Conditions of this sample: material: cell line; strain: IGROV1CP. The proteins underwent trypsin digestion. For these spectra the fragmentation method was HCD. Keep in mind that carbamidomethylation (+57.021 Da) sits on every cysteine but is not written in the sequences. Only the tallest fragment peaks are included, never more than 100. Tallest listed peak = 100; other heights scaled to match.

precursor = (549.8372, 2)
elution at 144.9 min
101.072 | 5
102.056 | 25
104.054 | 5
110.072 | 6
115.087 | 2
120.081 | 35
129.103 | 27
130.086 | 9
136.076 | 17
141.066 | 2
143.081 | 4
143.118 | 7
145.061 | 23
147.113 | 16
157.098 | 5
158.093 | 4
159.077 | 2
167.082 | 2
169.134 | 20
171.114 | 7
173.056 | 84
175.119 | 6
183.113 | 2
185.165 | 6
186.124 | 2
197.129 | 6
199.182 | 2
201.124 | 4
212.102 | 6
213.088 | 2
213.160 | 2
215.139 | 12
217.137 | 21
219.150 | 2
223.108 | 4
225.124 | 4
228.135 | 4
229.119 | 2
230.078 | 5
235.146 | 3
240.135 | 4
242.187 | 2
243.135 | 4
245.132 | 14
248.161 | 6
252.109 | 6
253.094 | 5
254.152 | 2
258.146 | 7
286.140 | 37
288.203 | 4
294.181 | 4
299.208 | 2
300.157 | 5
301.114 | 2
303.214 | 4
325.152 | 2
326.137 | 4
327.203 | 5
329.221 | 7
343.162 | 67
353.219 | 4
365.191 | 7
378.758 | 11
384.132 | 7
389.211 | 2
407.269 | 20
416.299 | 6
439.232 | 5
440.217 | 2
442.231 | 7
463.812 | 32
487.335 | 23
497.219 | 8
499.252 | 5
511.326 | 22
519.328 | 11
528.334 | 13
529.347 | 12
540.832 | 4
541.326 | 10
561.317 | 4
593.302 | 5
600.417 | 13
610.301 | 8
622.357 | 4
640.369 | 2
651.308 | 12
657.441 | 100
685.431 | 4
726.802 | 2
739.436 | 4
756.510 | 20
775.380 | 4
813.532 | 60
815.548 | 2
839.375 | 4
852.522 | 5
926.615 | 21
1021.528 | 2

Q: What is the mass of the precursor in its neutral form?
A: With 1.00728 as the proton mass, (m/z − 1.00728) × 2 = 1097.660 Da.

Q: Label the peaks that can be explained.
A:
imm E: 102.06
y1-18: 129.10
y1-17: 130.09
int(LG-28): 143.12
a1: 145.06
y1: 147.11
int(GV): 157.10
int(LG): 171.11
b1: 173.06
a2: 258.15
b2: 286.14
y2: 303.21
b3-18: 325.15
int(LGVG): 327.20
y6^2+: 329.22
b3: 343.16
y7^2+: 378.76
y8^2+: 407.27
y3: 416.30
b4: 442.23
y9^2+: 463.81
y4: 487.34
b5: 499.25
precursor-18^2+: 540.83
precursor-17^2+: 541.33
y5: 600.42
y6: 657.44
y7: 756.51
y8: 813.53
y9: 926.62

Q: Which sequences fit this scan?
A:
1. (carb)-ELGVGIALRK - 99%

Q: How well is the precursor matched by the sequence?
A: Compared with the calculated m/z (549.8351), the error amounts to +3.8 ppm.

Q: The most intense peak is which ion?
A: The peak at m/z 657.441 comes from y6, that is, the last 6 residues (GIALRK), charge 1+.

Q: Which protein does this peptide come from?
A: Fatty acid-binding protein 5 (FABP5, Q01469), residues 25 to 34.

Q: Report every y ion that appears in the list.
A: y1, y2, y3, y4, y5, y6, y7, y8 and y9.